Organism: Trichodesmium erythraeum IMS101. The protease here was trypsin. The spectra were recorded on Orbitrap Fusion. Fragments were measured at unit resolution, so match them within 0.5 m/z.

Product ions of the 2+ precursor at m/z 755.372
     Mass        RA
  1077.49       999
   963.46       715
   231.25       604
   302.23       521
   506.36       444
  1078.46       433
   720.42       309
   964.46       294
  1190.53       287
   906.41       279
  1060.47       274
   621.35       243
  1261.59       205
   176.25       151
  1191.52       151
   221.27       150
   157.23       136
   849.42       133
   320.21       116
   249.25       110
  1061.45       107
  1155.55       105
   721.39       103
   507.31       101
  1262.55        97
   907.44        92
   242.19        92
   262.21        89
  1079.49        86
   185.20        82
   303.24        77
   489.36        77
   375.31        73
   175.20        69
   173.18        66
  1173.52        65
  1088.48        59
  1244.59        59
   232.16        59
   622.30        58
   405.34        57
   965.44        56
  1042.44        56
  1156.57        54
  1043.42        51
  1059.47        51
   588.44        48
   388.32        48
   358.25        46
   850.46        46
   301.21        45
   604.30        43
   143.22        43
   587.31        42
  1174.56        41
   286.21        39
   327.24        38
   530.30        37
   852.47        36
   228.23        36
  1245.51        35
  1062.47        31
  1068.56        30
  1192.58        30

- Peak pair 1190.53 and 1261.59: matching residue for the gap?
  Observed difference: 71.06. Matching residue: alanine (A). Residue mass: 71.04.

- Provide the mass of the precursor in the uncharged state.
  1508.729 Da; that is (m/z − 1.00728) times 2.

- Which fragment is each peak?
  175.20 (y1); 262.21 (y2); 375.31 (y3); 506.36 (y4); 621.35 (y5); 720.42 (y6); 849.42 (y7); 906.41 (y8); 963.46 (y9); 1077.49 (y10); 1190.53 (y11); 1261.59 (y12); 249.25 (b2); 320.21 (b3); 358.25 (y3-NH3); 1059.47 (y10-H2O); 1060.47 (y10-NH3); 1173.52 (y11-NH3); 1244.59 (y12-NH3); 231.25 (b2-H2O); 302.23 (b3-H2O); 530.30 (b5-NH3); 587.31 (b6-NH3); 221.27 (a2); 405.34 (a4); 507.31 (y4 isotope); 622.30 (y5 isotope); 721.39 (y6 isotope); 850.46 (y7 isotope); 907.44 (y8 isotope); 964.46 (y9 isotope); 1061.45 (y10-NH3 isotope); 1078.46 (y10 isotope); 1174.56 (y11-NH3 isotope); 1191.52 (y11 isotope); 1245.51 (y12-NH3 isotope); 1262.55 (y12 isotope)

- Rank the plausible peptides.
  FTALNGGEVDMLSR
Reliability: high

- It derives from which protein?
  Extracellular solute-binding protein, family 3 (Tery_1998, Q113S7), residues 92 to 105.

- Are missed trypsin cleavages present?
  The peptide contains none.

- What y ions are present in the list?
  y1, y2, y3, y4, y5, y6, y7, y8, y9, y10, y11 and y12.

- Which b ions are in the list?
  b2 and b3.